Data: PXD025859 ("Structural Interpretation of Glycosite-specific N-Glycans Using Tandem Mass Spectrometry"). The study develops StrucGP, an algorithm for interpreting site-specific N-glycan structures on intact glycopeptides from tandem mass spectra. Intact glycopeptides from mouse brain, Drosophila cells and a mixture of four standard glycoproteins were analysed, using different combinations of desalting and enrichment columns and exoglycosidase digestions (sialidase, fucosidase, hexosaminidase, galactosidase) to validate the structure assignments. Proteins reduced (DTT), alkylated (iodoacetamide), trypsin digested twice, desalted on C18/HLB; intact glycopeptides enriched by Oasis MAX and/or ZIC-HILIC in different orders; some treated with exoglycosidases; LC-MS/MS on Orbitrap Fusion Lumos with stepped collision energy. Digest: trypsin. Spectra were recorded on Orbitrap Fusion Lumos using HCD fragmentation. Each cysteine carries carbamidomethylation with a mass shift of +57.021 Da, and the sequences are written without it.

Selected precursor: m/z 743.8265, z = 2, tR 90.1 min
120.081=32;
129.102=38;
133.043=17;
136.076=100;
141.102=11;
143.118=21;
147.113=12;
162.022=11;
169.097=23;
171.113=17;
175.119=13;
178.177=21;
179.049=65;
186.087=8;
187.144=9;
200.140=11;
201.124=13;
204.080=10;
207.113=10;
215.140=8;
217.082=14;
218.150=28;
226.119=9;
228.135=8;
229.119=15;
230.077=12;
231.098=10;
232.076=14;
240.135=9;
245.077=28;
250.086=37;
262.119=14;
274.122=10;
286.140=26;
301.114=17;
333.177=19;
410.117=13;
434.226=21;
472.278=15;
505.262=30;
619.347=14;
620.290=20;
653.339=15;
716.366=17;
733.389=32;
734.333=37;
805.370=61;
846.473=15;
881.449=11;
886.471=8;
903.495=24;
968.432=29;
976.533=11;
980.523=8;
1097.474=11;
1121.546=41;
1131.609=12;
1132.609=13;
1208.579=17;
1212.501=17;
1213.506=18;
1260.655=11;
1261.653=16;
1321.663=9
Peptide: LDGLYECILCAC
Match confidence: 75%
Alternative assignments: anything else (25%)
Neutral mass: 1485.638 Da
Peak identities: imm C(cam) = 133.043, imm Y = 136.076, y1 = 179.049, a2 = 201.124, b2 = 229.119, y2-H2O = 232.076, y2 = 250.086, b3 = 286.140, y3 = 410.117